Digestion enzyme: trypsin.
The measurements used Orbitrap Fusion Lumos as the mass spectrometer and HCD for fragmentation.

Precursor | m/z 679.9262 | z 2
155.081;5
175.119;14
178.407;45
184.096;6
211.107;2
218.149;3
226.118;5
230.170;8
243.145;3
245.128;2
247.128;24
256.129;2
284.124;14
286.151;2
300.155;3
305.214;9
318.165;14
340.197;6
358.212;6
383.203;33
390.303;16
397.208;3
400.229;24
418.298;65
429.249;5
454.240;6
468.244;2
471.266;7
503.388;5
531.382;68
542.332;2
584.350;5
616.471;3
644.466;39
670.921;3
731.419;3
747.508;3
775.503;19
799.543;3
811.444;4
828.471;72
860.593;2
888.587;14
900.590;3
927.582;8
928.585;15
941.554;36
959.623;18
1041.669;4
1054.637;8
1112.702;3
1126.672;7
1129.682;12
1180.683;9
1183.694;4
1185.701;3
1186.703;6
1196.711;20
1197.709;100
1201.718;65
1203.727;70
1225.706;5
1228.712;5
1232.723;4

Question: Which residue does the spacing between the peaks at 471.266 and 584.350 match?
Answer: A difference of 113.084 is observed; it matches leucine or isoleucine (L/I), residue mass 113.084.

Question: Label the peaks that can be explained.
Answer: {"internal PG": 155.081, "y1": 175.119, "internal APG": 226.118, "internal PF": 245.128, "y3-NH3": 286.151, "cleaved tag": 305.214, "internal LPF": 358.212, "y4-NH3": 383.203, "a1": 390.303, "y4": 400.229, "b1": 418.298, "internal PFLA": 429.249, "y5-NH3": 454.240, "y5": 471.266, "a2": 503.388, "b2": 531.382, "y6": 584.350, "precursor-H2O++": 670.921, "y7": 731.419, "a4": 747.508, "b4": 775.503, "y8-NH3": 811.444, "y8": 828.471, "a5": 860.593, "b5": 888.587, "y9": 941.554, "b6": 959.623}

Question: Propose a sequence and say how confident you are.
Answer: [TMTpro]-LLPFLAPGAR, 99%